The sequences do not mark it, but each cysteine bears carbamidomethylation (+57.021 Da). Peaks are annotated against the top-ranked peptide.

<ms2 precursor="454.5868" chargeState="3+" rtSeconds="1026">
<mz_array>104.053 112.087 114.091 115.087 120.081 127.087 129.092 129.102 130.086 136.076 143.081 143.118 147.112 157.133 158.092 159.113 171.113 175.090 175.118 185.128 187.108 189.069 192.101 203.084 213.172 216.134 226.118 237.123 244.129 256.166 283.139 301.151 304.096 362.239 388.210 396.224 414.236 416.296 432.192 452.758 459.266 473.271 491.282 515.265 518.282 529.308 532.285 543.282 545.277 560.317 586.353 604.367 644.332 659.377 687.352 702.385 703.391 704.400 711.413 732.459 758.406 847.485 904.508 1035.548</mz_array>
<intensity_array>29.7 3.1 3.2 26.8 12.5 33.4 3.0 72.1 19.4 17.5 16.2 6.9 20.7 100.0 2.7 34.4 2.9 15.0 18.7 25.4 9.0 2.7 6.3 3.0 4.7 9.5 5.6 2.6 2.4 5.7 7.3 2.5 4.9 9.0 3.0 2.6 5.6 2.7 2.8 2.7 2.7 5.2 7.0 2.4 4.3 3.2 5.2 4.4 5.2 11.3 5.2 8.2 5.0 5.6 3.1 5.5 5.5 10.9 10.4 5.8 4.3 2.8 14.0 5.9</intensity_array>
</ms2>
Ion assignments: 147.112 (y1 +K), 362.239 (y3 +SK), 491.282 (y4 +E), 604.367 (y5 +I), 732.459 (y6 +K), 847.485 (y7 +D), 904.508 (y8 +G), 452.758 (y8++), 1035.548 (y9 +M), 518.282 (y9++), 185.128 (b2 +AI), 256.166 (b3 +A), 515.265 (b6 +AMG), 129.102 (y1-H2O), 130.086 (y1-NH3), 473.271 (y4-H2O), 586.353 (y5-H2O), 157.133 (a2), 301.151 (int(GDK)), 304.096 (int(MGD)), 414.236 (int(GDKI)), 432.192 (int(MGDK)), 104.053 (Imm-M)
Potential peptides:
1. AIAAMGDKIESKK | confident
Modifications: none; Formula: C58H104N16O19S; Monoisotopic mass: 1360.7384 Da; Bond coverage: 10 of 12; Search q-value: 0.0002; Neutral mass: 1360.739 Da

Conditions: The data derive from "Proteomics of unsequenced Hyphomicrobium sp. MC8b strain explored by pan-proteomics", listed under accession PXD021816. Organism(s): Hyphomicrobium sp. MC8b. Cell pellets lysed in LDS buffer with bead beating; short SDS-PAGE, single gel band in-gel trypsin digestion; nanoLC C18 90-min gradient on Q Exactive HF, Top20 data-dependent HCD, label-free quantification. Recorded for this sample: strain: MC8b; material: cells; medium: mineral minimal medium; time: exponential phase; genome: PRJEB40967. Protein cleavage by trypsin. The measurements were made on Q Exactive HF.